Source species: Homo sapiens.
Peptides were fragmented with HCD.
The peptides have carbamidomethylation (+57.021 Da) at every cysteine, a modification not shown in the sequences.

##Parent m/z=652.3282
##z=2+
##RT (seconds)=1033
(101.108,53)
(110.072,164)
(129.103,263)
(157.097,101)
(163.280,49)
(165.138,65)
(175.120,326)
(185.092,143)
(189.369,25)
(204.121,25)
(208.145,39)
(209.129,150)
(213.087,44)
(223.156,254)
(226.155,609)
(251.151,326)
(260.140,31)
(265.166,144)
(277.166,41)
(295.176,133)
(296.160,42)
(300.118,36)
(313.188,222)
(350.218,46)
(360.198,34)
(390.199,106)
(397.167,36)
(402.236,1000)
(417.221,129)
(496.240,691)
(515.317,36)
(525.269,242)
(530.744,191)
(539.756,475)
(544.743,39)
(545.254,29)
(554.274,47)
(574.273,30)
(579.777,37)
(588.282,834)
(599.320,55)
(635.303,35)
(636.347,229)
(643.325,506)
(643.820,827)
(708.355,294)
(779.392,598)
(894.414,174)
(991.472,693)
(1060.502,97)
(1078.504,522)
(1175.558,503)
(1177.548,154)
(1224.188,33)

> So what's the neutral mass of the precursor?
Using (m/z − 1.00728) × 2, the mass is 1302.642 Da.

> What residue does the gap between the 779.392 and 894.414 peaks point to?
Peak-to-peak difference 115.022; matches aspartate (D), residue mass 115.027.

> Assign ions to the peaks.
101.108 a1, 110.072 imm. H, 157.097 int. PS-CO, 175.120 y1, 185.092 int. PS, 208.145 b2-H2O, 209.129 b2-NH3, 213.087 int. PD, 226.155 b2, 295.176 b3-H2O, 296.160 b3-NH3, 300.118 int. SPD, 313.188 b3, 360.198 y3, 390.199 y8++, 417.221 y4, 496.240 y10++, 525.269 b5, 539.756 y11++, 588.282 y12++, 643.325 prec-H2O++, 643.820 prec-NH3++, 708.355 y7, 779.392 y8, 894.414 y9, 991.472 y10, 1060.502 y11-H2O, 1078.504 y11, 1175.558 y12

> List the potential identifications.
KPSPDAGPHGQGR (prob. 0.99)

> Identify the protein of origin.
Reticulocalbin-3 (RCN3, Q96D15), residues 21 to 33.

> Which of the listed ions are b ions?
b2, b3 and b5.

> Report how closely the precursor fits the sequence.
The error is -0.8 ppm, given a calculated m/z of 652.3287.

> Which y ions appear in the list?
y1, y3, y4, y7, y8, y9, y10, y11 and y12.